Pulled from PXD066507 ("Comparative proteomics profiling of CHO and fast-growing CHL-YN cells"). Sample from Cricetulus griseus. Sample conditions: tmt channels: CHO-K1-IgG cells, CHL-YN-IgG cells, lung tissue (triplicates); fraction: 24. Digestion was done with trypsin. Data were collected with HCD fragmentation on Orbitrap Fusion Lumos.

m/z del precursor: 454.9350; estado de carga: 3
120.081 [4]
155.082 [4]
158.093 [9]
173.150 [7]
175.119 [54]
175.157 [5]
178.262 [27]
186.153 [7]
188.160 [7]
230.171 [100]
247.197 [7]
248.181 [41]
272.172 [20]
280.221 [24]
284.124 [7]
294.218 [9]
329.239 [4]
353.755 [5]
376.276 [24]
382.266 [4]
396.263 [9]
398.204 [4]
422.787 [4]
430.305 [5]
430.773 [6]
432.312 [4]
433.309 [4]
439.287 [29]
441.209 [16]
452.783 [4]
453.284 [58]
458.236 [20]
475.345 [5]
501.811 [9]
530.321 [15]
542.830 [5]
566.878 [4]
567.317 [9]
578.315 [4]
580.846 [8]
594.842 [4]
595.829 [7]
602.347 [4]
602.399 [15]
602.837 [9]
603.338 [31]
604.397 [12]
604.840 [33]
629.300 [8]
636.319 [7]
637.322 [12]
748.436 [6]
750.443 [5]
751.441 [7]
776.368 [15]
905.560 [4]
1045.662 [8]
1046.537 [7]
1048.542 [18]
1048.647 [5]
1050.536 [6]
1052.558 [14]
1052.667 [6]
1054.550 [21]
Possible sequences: {"[+229.1629]-K[+229.1629]FGNPGER": "99%"}
Chemical formula: C55[13C]8H101N15[15N]2O16
Precursor error: +0.8 ppm
From protein: RNA helicase (Ddx17, G3IJD1)
Position in protein: 30-37
Measured neutral mass: 1361.783 Da
Residues the ladder does not order: none
Ion assignments:
230.171  whole tag
453.284  b(4)^2
175.119  y(1)
458.236  y(4)
441.209  y(4)-17
776.368  y(7)
530.321  b(6)^2
396.263  b(3)^2
158.093  y(1)-17
294.218  b(1)^2
501.811  b(5)^2
629.300  y(6)
284.124  internal-PGE
905.560  b(4)
120.081  immonium F
594.842  b(7)^2